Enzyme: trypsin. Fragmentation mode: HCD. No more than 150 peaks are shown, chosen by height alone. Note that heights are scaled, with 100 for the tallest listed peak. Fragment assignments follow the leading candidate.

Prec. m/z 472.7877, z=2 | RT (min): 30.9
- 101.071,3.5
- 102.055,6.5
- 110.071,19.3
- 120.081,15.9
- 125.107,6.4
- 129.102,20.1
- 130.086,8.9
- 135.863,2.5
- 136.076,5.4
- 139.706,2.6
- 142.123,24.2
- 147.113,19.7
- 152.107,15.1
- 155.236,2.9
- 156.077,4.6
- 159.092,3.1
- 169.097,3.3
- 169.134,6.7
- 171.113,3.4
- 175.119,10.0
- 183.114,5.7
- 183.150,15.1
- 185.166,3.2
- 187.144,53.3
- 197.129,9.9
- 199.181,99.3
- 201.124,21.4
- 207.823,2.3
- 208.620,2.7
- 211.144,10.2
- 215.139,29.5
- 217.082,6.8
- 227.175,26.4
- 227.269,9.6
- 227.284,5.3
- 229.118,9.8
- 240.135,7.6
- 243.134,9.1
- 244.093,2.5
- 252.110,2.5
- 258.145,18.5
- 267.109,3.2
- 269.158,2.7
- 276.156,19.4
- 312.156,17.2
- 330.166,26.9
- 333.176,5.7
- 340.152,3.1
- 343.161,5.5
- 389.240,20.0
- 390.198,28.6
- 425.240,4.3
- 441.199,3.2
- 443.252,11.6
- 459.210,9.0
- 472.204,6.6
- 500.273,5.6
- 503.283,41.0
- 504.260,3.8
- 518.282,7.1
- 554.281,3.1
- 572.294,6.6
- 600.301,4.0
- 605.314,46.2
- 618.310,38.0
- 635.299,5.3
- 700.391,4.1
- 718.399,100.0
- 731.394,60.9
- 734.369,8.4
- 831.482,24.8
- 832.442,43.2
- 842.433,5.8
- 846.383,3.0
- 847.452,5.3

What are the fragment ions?
y6 at 718.399, a2 at 199.181, y5 at 605.314, int. ISE at 330.166, b2 at 227.175, y7 at 831.482, y1-H2O at 129.102, y3 at 389.240, y1 at 147.113, y2 at 276.156, y2-H2O at 258.145, int. ISE-H2O at 312.156, int. SELE at 459.210, y1-NH3 at 130.086, y4 at 518.282, E immonium at 102.055, y4-H2O at 500.273, y6-H2O at 700.391

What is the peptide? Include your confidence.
{"IIISELEK": "very strong, 99%"}
Probable second peptide in the scan: LTLDLGGEK [z=2] - b2 at 215.139, y3 at 333.176, y4 at 390.198, b4 at 443.252, y5 at 503.283, y6 at 618.310, y7 at 731.394, y8 at 832.442